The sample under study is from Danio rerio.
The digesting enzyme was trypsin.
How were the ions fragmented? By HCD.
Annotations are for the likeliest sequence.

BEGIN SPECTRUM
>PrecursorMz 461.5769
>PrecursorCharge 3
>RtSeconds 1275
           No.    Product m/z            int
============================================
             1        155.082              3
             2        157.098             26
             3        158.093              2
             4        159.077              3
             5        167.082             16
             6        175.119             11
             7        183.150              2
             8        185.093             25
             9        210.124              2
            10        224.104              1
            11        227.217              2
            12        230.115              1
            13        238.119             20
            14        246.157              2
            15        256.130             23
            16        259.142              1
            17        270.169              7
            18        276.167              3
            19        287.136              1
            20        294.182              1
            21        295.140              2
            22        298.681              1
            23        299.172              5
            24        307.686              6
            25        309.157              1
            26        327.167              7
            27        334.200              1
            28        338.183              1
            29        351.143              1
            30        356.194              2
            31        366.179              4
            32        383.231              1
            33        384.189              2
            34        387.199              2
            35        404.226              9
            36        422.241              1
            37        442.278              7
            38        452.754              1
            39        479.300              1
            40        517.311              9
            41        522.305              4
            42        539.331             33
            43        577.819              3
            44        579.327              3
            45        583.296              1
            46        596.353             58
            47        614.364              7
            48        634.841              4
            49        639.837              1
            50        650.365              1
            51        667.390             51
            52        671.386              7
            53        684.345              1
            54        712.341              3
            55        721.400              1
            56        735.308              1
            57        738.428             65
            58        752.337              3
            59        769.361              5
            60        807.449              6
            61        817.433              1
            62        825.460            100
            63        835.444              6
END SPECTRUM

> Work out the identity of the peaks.
175.119 (y1+ +R); 276.167 (y2+ +T); 404.226 (y3+ +Q); 517.311 (y4+ +L); 614.364 (y5+ +P); 307.686 (y5++); 671.386 (y6+ +G); 577.819 (y10++); 634.841 (y11++ +N); 583.296 (b5+); 712.341 (b6+ +E); 769.361 (b7+ +G); 158.093 (y1-NH3+); 259.142 (y2-NH3+); 387.199 (y3-NH3+); 596.353 (y5-H2O+); 298.681 (y5-H2O++); 299.172 (y5-NH3++); 752.337 (b7-NH3+); 684.345 (a6+)

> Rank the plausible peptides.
{"NNRPTEGPLQTR": "99%"}